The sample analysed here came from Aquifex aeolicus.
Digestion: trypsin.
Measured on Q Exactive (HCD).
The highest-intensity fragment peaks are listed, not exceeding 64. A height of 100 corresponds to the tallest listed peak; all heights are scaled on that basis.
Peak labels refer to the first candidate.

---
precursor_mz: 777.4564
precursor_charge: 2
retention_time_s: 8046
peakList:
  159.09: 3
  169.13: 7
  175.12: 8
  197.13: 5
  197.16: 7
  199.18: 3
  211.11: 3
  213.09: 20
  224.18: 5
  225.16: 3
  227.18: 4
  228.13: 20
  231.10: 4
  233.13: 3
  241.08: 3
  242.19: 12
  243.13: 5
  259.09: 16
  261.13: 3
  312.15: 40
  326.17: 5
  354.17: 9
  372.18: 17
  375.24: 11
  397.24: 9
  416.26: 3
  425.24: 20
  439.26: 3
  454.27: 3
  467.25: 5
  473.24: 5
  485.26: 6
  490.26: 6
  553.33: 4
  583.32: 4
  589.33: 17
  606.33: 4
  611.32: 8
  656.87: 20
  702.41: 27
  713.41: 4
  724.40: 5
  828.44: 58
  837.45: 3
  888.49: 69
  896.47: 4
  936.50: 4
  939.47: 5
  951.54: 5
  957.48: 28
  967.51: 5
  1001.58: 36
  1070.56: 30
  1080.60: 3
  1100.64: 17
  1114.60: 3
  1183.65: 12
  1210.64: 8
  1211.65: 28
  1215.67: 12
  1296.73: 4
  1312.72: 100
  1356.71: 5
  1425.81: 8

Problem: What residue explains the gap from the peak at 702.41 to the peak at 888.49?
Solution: Peak-to-peak difference 186.08; matches tryptophan (W), residue mass 186.08.

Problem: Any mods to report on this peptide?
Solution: No, none.

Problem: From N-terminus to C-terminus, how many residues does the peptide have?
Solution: It contains 13 residues.

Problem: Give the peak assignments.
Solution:
- y1 +R, 175.12
- y3 +TV, 375.24
- y4 +D, 490.26
- y5 +V, 589.33
- y6 +I, 702.41
- y7 +W, 888.49
- y8 +I, 1001.58
- y9 +V, 1100.64
- y10 +D, 1215.67
- y11 +P, 1312.72
- y11 2+, 656.87
- y12 +L, 1425.81
- y12 2+, 713.41
- b2 +KL, 242.19
- b4 +PD, 454.27
- b5 +V, 553.33
- y4-NH3, 473.24
- b2-H2O, 224.18
- b2-NH3, 225.16
- int(PD), 213.09
- int(PDV), 312.15
- int(LPD), 326.17
- int(LPDV), 425.24
- int(PDVIW), 611.32
- int(PDVIWI), 724.40
- immonium W, 159.09

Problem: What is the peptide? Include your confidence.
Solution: KLPDVIWIVDTVR
Probability: 99%
Likely interfering peptide: EELLLEPWELQR, 2+, precursor 777.91. Ions: b2 259.09, b3 372.18, y3 416.26, b4 485.26, y6 828.44, y7 957.48, y8 1070.56, y9 1183.65, y10 1296.73